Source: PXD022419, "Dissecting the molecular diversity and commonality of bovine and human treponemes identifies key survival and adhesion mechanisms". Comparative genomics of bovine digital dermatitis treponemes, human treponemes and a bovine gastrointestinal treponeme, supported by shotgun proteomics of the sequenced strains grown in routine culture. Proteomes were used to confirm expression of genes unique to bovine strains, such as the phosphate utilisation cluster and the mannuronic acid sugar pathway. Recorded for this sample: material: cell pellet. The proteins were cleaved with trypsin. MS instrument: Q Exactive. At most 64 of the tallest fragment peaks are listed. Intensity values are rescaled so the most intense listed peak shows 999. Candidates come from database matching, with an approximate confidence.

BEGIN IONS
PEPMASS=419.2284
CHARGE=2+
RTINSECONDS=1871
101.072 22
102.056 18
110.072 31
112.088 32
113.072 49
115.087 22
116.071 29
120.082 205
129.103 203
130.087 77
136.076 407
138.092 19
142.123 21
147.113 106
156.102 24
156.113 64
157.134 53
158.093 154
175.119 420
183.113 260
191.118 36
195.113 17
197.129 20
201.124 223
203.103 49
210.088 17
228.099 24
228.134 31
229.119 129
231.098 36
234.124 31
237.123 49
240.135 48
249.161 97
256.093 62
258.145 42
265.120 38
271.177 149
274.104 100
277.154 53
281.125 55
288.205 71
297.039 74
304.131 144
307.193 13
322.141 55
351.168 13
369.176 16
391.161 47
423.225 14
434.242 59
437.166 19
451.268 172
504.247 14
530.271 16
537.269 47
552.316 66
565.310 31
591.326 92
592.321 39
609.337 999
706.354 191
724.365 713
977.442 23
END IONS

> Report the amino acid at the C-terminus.
R, arginine.

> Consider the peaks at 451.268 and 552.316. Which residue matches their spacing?
Spacing 101.048 -> threonine (T), residue mass 101.048.

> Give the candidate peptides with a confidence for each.
LDGTYIR
Confidence in the match: 99%
Next best: none found

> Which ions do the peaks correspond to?
175.119 is y1 +R; 288.205 is y2 +I; 451.268 is y3 +Y; 552.316 is y4 +T; 609.337 is y5 +G; 724.365 is y6 +D; 229.119 is b2 +LD; 158.093 is y1-17; 271.177 is y2-17; 434.242 is y3-17; 591.326 is y5-18; 706.354 is y6-18; 369.176 is b4-18; 201.124 is a2; 258.145 is a3; 237.123 is internal TY-28; 249.161 is internal YI-28; 256.093 is internal DGT-18; 265.120 is internal TY; 274.104 is internal DGT; 277.154 is internal YI; 304.131 is internal GTY-18; 322.141 is internal GTY; 437.166 is internal DGTY; 112.088 is imm(R-17); 136.076 is imm(Y)

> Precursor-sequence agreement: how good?
From the calculated m/z, 419.2269, an error of +3.6 ppm follows.

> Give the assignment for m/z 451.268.
The ion y3 accounts for m/z 451.268: the last 3 residues (YIR), charge 1+.